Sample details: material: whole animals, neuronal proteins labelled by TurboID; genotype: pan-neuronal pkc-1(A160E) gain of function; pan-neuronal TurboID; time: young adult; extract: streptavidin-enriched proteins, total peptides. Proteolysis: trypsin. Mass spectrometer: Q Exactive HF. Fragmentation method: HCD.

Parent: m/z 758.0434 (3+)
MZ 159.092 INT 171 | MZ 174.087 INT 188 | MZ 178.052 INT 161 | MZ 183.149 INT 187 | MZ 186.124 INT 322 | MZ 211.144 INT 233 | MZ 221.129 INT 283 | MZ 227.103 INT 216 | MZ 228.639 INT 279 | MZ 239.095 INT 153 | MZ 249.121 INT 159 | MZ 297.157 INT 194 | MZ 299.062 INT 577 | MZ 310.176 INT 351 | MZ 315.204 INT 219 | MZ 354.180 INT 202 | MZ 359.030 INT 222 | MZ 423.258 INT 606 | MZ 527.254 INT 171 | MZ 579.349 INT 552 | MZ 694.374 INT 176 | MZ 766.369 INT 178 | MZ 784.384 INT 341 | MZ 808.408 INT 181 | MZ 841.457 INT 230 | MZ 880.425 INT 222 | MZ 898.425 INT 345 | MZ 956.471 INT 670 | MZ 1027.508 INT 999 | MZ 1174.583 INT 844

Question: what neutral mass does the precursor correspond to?
Using (m/z − 1.00728) × 3, the mass is 2271.108 Da.

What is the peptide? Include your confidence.
EGGKPESVNVTFADFDGVLYK (confidence 0.99)

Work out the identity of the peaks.
186.124,int. GK
221.129,int. TF-CO
227.103,int. PE
249.121,int. TF
310.176,y2
354.180,b4-H2O
423.258,y3
579.349,y5
694.374,y6
766.369,b8-H2O
784.384,b8
880.425,b9-H2O
898.425,b9
956.471,y8
1027.508,y9
1174.583,y10

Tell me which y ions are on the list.
y2, y3, y5, y6, y8, y9 and y10.

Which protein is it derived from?
Probable actin-related protein 2/3 complex subunit 2 (arx-4, Q8WTM6), residues 24 to 44.

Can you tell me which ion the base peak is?
For m/z 1027.508, the assignment is y9: the last 9 residues (ADFDGVLYK), charge 1+.